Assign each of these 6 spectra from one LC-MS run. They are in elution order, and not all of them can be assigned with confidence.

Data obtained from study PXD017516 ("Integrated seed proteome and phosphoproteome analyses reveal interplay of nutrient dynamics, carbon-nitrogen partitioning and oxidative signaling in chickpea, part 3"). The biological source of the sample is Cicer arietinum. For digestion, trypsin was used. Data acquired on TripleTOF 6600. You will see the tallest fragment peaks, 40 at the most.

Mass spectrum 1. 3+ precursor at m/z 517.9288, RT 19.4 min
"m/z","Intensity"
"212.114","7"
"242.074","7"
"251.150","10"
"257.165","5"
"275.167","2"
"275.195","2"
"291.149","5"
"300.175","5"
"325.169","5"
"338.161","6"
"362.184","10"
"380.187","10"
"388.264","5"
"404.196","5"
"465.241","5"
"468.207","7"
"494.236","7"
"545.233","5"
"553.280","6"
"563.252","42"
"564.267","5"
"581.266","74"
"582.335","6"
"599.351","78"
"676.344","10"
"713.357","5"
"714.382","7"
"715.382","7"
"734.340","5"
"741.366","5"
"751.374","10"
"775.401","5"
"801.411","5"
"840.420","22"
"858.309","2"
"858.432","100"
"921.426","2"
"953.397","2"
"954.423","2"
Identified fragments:
y_5 599.351
y_6 +D 714.382
y_7 +S 801.411
y_8 +G 858.432
b_2 +HL 251.150
b_4 +EN 494.236
b_5 +S 581.266
b_7 +IG 751.374
y_8-H2O 840.420
b_3-H2O 362.184
b_5-H2O 563.252
b_6-H2O 676.344
b_7-NH3 734.340
Suggested sequence: HLENSIGSDPNLQK 99%
Modifications: none
Chemical formula: C65H106N20O24
Bonds covered: 7 of 13
Protein: phosphoglucomutase (alpha-D-glucose-1,6-bisphosphate-dependent) (LOC101514255, A0A1S2XY32)
Observed mass: 1550.765 Da

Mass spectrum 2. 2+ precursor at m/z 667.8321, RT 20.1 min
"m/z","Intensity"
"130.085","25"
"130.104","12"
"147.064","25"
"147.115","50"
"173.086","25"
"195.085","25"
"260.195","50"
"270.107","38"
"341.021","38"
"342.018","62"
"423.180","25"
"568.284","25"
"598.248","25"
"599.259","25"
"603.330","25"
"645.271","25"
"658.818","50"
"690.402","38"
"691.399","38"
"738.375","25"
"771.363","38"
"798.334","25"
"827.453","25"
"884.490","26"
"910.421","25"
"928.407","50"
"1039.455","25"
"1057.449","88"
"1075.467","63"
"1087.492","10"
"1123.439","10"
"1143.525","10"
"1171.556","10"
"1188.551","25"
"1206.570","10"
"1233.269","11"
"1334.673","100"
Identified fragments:
y_1 +K 147.115
y_2 +I 260.195
y_6 690.402
y_7 +H 827.453
y_8 +G 884.490
b_6 645.271
b_10 1075.467
b_11 +I 1188.551
y_1-NH3 130.085
b_3-H2O 270.107
b_9-H2O 928.407
b_10-H2O 1057.449
prec-H2O(2+) 658.818
Suggested sequence: EASYGHSTLEIK 90%
Modifications: none
Chemical formula: C58H91N15O21
Bonds covered: 5 of 11
Protein: Purple acid phosphatase (LOC101491076, A0A1S2YQQ3)
Observed mass: 1333.650 Da

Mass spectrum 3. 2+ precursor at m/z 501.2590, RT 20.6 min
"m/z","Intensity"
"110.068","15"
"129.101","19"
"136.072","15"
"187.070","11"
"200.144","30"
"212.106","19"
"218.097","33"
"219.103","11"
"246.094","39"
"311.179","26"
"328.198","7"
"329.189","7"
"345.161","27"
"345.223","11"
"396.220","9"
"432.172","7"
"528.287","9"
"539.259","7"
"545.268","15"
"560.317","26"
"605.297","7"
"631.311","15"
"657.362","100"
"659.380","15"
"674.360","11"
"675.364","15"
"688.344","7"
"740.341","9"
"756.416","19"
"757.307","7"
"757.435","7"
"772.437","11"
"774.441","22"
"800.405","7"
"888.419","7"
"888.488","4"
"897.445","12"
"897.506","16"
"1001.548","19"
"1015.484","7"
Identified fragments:
y_6 657.362
y_7 +V 756.416
b_2 +NM 246.094
b_3 +V 345.161
y_1-H2O 129.101
a_2 218.097
Suggested sequence: NMVPNVAEK 70%
Observed mass: 1000.503 Da

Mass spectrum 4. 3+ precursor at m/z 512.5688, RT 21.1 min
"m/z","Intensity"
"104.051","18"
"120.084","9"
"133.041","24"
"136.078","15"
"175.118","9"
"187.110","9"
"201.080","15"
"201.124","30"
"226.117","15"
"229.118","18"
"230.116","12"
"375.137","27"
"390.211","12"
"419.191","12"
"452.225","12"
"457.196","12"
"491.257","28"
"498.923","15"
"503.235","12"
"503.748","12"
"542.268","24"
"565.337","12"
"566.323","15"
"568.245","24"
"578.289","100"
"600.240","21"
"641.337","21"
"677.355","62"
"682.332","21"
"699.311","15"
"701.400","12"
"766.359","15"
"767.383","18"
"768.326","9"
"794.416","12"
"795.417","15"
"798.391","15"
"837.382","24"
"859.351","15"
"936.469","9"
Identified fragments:
y_1 +R 175.118
y_3 +TN 390.211
y_4 +T 491.257
y_5 +S 578.289
y_6 +V 677.355
y_7 +C[Carbamidomethyl] 837.382
y_7(2+) 419.191
y_8 +V 936.469
b_3 +MNE 375.137
b_5 +PQ 600.240
b_6 +V 699.311
b_7 +C[Carbamidomethyl] 859.351
internal-PQ 226.117
Imm-M 104.051
Suggested sequence: MNEPQVC[Carbamidomethyl]VSTTNR 99%
Modifications: carbamidomethylation on C7
Chemical formula: C60H102N20O23S2
Bonds covered: 8 of 12
Protein: 3-isopropylmalate dehydratase large subunit, chloroplastic-like (LOC101504264, A0A1S2Y1B9)
Observed mass: 1534.685 Da

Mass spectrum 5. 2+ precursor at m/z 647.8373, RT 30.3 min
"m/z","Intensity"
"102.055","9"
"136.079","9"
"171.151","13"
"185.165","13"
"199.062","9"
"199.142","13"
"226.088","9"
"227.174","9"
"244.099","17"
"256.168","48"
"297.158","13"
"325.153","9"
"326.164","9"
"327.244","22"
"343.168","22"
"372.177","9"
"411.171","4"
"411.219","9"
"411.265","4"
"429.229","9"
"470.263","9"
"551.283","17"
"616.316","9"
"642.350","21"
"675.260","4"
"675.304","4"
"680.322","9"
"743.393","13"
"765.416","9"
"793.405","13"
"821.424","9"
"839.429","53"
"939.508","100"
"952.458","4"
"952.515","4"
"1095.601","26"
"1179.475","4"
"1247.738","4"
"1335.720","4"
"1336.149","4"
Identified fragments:
y_3 +TYK 411.219
y_7 839.429
y_8 +I 952.515
b_3 +ENV 343.168
y_7-H2O 821.424
b_3-H2O 325.153
a_1 102.055
Imm-Y 136.079
Suggested sequence: ENVIPSPFTYK 90%
Modifications: none
Chemical formula: C61H91N13O18
Bonds covered: 3 of 10
Observed mass: 1293.660 Da

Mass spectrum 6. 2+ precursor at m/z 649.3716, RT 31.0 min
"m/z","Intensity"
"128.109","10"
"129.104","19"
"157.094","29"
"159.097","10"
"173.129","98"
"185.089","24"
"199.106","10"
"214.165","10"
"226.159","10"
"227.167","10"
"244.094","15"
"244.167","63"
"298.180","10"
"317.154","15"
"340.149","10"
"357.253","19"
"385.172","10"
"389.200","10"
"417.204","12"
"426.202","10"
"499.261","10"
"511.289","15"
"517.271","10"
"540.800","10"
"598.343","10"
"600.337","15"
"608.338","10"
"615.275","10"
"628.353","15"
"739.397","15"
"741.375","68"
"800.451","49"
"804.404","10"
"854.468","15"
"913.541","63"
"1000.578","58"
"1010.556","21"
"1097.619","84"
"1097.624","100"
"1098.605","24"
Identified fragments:
y_2 +PK 244.167
y_3 +I 357.253
y_5 +QD 600.337
y_7 +SL 800.451
y_8 +L 913.541
y_9 +S 1000.578
y_10 +P 1097.619
b_3 +TVP 298.180
y_1-H2O 129.104
y_2-H2O 226.159
y_10-NH3(2+) 540.800
a_2 173.129
internal-QD 244.094
Suggested sequence: TVPSLSLQDIPK 99%
Modifications: none
Chemical formula: C58H100N14O19
Bonds covered: 7 of 11
Protein: Presequence protease 1, chloroplastic/mitochondrial-like (LOC101514969, A0A1S2YWZ3)
Observed mass: 1296.729 Da